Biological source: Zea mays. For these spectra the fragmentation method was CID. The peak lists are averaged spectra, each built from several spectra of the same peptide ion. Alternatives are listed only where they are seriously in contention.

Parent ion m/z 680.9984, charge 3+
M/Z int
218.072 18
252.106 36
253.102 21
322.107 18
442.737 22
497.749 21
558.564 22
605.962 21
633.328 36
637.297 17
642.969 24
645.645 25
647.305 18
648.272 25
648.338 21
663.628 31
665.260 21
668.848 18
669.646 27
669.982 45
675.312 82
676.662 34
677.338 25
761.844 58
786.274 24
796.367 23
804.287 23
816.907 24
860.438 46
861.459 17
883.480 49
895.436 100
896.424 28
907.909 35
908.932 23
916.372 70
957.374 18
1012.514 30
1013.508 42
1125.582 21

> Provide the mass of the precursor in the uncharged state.
2039.973 Da, i.e. (m/z − 1.00728) × 3.

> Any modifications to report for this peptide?
None.

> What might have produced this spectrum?
NHSAYDDLIEHINLQMK [confident, 99%]

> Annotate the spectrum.
252.106 [b2]; 322.107 [b3-NH3]; 497.749 [y8-H2O++]; 633.328 [y5]; 642.969 [y16+++]; 648.272 [b11++]; 668.848 [y11-NH3++]; 675.312 [precursor-NH3+++]; 677.338 [y11++]; 761.844 [b13++]; 786.274 [b7-NH3]; 883.480 [y7]; 895.436 [y15++]; 916.372 [b8]; 1012.514 [y8]; 1125.582 [y9]